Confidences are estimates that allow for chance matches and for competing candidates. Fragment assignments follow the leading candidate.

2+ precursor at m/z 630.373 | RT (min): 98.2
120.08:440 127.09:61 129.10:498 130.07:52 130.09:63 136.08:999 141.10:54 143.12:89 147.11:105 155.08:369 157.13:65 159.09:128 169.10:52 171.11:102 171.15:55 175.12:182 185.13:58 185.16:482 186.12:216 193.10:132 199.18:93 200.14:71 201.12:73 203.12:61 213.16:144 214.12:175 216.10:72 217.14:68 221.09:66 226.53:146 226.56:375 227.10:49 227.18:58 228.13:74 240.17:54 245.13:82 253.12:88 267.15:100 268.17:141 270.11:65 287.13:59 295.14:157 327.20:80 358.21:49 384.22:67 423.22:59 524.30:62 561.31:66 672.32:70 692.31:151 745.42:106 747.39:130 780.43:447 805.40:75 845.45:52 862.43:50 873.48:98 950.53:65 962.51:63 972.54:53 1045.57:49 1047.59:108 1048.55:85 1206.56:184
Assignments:
| m/z | ion |
|---|---|
| 147.11 | y1 +K |
| 423.22 | y3 +FE |
| 780.43 | y6 +PFL |
| 950.53 | y8 +GI |
| 1047.59 | y9 +P |
| 524.30 | y9 2+ |
| 213.16 | b2 +LV |
| 129.10 | y1-H2O |
| 130.09 | y1-NH3 |
| 185.16 | a2 |
| 268.17 | internal PGI |
| 358.21 | internal IPF |
| 120.08 | immonium F |
Sequence: LVPGIPFLFEK
Match confidence: 99%
Modifications: none; Chemical formula: C64H98N12O14; Monoisotopic mass: 1258.7325 Da; Intensity explained: 31%; Cleavages seen: 5 of 10; Precursor neutral mass: 1258.731 Da; Termini: one end was not made by the enzyme

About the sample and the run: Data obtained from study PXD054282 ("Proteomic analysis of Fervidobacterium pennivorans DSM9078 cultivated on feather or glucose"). Sample organism: Fervidobacterium pennivorans DSM 9078. The sample: strain: DSM 9078; genome: CP003260. Proteins were cut into peptides with trypsin. Which instrument? Orbitrap Exploris 480.